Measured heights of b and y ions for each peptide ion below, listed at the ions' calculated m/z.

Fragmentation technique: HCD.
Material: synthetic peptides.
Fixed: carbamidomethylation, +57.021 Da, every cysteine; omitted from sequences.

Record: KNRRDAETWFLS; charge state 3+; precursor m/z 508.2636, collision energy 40
106.050 | 55% = y1
219.134 | 17% = y2
278.177 | 2% = b4^2
335.691 | 31% = b5^2
371.209 | 5% = b6^2
435.731 | 36% = b7^2
486.254 | 41% = b8^2
555.347 | 3% = b4
579.294 | 100% = b9^2
652.828 | 69% = b10^2
653.329 | 45% = y5
670.374 | 3% = b5
709.370 | 5% = b11^2
853.409 | 5% = y7
1157.581 | 3% = b9

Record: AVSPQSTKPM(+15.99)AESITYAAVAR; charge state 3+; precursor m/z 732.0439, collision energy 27
171.113 | 61% = b2
175.119 | 5% = y1
246.156 | 3% = y2
258.145 | 34% = b3
345.224 | 8% = y3
376.208 | 5% = y7^2
416.262 | 21% = y4
487.299 | 34% = y5
650.362 | 45% = y6
665.819 | 3% = b13^2
698.350 | 13% = y13^2
751.410 | 74% = y7
762.398 | 11% = y14^2
812.922 | 16% = y15^2
856.438 | 58% = y16^2
864.494 | 11% = y8
920.467 | 26% = y17^2
951.526 | 21% = y9
968.993 | 100% = y18^2
1012.510 | 68% = y19^2
1080.568 | 5% = y10
1395.694 | 11% = y13

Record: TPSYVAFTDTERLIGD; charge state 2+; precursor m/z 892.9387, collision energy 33
199.108 | 29% = b2
286.140 | 21% = b3
304.150 | 2% = y3
449.203 | 31% = b4
548.271 | 19% = b5
573.336 | 8% = y5
619.309 | 8% = b6
684.825 | 5% = b12^2
702.378 | 4% = y6
741.367 | 7% = b13^2
766.377 | 1% = b7
797.909 | 2% = b14^2
803.426 | 27% = y7
842.415 | 3% = y15^2
918.453 | 17% = y8
1019.500 | 42% = y9
1166.569 | 55% = y10
1237.606 | 100% = y11
1336.674 | 38% = y12
1368.643 | 2% = b12
1481.727 | 1% = b13
1499.738 | 10% = y13
1586.770 | 14% = y14

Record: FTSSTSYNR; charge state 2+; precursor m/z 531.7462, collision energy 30
175.119 | 4% = y1
249.123 | 30% = b2
289.162 | 3% = y2
452.225 | 6% = y3
458.212 | 2% = y8^2
539.257 | 18% = y4
640.305 | 21% = y5
727.337 | 25% = y6
814.369 | 100% = y7
915.417 | 19% = y8

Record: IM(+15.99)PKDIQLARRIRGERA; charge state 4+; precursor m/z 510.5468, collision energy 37
246.156 | 2% = y2
261.127 | 8% = b2
478.268 | 2% = b8^2
480.295 | 16% = y12^3
518.638 | 7% = y13^3
555.663 | 4% = b14^3
561.336 | 9% = y14^3
593.687 | 100% = y15^3
642.699 | 2% = y16^3
719.939 | 1% = y12^2
777.453 | 1% = y13^2
832.991 | 1% = b14^2

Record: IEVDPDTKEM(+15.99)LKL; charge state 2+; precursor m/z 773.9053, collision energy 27
132.102 | 2% = y1
243.134 | 100% = b2
260.197 | 11% = y2
342.202 | 8% = b3
373.281 | 3% = y3
457.229 | 29% = b4
520.316 | 2% = y4
545.794 | 46% = y9^2
603.308 | 14% = y10^2
649.359 | 3% = y5
652.842 | 26% = y11^2
708.358 | 14% = b12^2
717.363 | 23% = y12^2
777.454 | 4% = y6
878.502 | 8% = y7
993.529 | 4% = y8
1090.581 | 52% = y9
1205.608 | 13% = y10
1287.614 | 12% = b11
1304.677 | 17% = y11

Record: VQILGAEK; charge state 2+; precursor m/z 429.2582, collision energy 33
147.113 | 23% = y1
228.134 | 73% = b2
259.153 | 6% = y5^2
276.155 | 25% = y2
341.218 | 7% = b3
347.193 | 17% = y3
404.214 | 84% = y4
517.298 | 78% = y5
630.382 | 100% = y6
758.441 | 17% = y7